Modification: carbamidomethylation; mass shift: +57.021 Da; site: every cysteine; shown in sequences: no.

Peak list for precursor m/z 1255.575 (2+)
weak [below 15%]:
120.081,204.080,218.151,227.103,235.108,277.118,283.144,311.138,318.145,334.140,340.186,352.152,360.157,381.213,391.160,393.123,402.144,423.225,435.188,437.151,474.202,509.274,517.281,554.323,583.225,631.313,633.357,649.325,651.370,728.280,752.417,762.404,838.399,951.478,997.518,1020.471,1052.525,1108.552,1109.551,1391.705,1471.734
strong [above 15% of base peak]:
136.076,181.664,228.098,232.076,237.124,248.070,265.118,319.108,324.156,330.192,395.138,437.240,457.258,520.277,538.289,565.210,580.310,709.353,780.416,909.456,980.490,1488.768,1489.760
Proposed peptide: TYSCAYFEPPELTLEEAQYAK (firm, 99%)
Modified residues: only the fixed ones
Formula: C114H164N24O38S
Cleavages seen: 13 of 20
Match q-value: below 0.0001
Protein: Hydroxymycolate synthase MmaA4 (mmaA4, Q79FX8)
Residues: 41-61
Species: Mycobacterium tuberculosis
Measured neutral mass: 2509.135 Da
Order not fixed by the main ion series: T1-Y2, C4-A5, Y6-E8, P10-L12, A20-K21
Labelled peaks: imm. F at 120.081, imm. Y at 136.076, y2 at 218.151, a2 at 237.124, b2 at 265.118, SCA internal at 319.108, a3 at 324.156, b3-H2O at 334.140, PEL internal at 340.186, b3 at 352.152, y3 at 381.213, CAY internal at 395.138, PPEL internal at 437.240, y4 at 509.274, PPELT internal at 538.289, PELTL internal at 554.323, b5-H2O at 565.210, y5 at 580.310, b5 at 583.225, PPELTL internal at 651.370, y6 at 709.353, b6-H2O at 728.280, y7 at 838.399, y8 at 951.478, y9 at 1052.525, y12 at 1391.705, y13-NH3 at 1471.734, y13 at 1488.768, y13+i at 1489.760

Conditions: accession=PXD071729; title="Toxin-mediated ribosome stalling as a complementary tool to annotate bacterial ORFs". This sample is of Mycobacterium tuberculosis H37Rv origin. The sample was digested using trypsin. Data were collected on Orbitrap Eclipse.